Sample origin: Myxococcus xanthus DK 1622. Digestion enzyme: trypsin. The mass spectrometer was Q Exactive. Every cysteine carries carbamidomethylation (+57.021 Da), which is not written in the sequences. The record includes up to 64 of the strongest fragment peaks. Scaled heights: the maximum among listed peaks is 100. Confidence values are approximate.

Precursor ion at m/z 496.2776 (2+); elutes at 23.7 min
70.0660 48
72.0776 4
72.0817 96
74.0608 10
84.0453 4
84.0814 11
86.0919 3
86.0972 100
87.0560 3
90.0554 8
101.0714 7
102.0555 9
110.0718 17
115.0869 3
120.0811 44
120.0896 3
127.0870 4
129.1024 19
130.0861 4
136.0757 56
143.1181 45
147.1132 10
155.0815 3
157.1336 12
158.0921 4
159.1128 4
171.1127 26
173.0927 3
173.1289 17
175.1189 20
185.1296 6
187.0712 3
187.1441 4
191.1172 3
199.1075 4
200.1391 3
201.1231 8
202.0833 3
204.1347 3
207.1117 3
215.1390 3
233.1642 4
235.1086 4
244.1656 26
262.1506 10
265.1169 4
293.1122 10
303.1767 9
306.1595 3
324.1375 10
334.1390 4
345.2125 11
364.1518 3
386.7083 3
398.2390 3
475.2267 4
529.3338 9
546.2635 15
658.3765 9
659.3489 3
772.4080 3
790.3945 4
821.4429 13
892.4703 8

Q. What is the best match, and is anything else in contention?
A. VAYEIATPK
Confidence: 0.99
Alternative assignments: -

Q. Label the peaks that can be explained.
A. 70.0660 = immonium P; 72.0817 = immonium V; 74.0608 = immonium T; 84.0453 = immonium E-H2O; 84.0814 = immonium K-NH3; 86.0972 = immonium L/I; 102.0555 = immonium E; 129.1024 = y1-H2O; 130.0861 = y1-NH3; 136.0757 = immonium Y; 143.1181 = a2; 147.1132 = y1; 155.0815 = internal-AT-H2O; 157.1336 = internal-IA-CO; 171.1127 = b2; 173.0927 = internal-AT; 185.1296 = internal-IA; 199.1075 = internal-TP; 207.1117 = internal-AY-CO; 235.1086 = internal-AY; 244.1656 = y2; 265.1169 = internal-YE-CO; 293.1122 = internal-YE; 345.2125 = y3; 364.1518 = internal-AYE; 398.2390 = y4-H2O; 529.3338 = y5; 658.3765 = y6; 821.4429 = y7; 892.4703 = y8
Looks chimeric with: ADFLAGDAGR, charge 2, m/z 496.74; its peaks: 175.1189 = y1; 187.0712 = b2; 303.1767 = y3; 334.1390 = b3; 475.2267 = y5; 546.2635 = y6; 659.3489 = y7